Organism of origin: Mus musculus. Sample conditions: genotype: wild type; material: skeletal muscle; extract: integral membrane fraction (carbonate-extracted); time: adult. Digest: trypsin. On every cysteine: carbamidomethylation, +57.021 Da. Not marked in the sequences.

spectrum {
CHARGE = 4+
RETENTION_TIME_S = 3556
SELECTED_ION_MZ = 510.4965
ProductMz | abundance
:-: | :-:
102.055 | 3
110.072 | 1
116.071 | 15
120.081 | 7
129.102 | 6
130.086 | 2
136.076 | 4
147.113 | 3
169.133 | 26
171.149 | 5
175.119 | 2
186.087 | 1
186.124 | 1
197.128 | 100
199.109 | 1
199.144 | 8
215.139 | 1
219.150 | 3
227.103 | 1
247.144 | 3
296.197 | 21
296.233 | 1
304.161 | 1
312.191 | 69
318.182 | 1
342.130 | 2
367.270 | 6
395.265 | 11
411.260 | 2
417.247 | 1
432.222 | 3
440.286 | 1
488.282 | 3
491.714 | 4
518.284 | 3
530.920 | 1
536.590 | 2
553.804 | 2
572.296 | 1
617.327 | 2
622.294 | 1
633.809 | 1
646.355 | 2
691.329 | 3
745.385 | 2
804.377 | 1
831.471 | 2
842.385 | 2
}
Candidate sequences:
#1 VFANPEDCAGFGKGENAKK, probability 90%
PTMs: only the fixed ones
Theoretical neutral mass: 2037.9578 Da
Cleavages seen: 10 of 18
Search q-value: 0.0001
Protein: Microsomal glutathione S-transferase 1 (Mgst1, Q91VS7)
Residues: 43-61
Protein's organism: Mus musculus
Neutral mass: 2037.957 Da
Residues the ladder does not order: V1-F2, P5-E6, G10-F11, G12-K13, G14-K18
Fragment assignments: {"y1": 147.113, "y6": 646.355, "y8": 831.471, "y10^2+": 518.284, "y11^2+": 553.804, "y12^2+": 633.809, "y13^2+": 691.329, "y15^2+": 804.377, "y15^3+": 536.590, "b2": 247.144, "b3": 318.182, "b4": 432.222, "y1-H2O": 129.102, "y1-NH3": 130.086, "y5-NH3": 572.296, "a2": 219.150, "E immonium": 102.055, "F immonium": 120.081}
Probable second peptide in the scan: IGGHGAEYGAEALER, charge 3, m/z 510.58; its peaks: y1 175.119, y2 304.161, y3 417.247, y4 488.282, y5 617.327, b7 622.294, y7 745.385, b9 842.385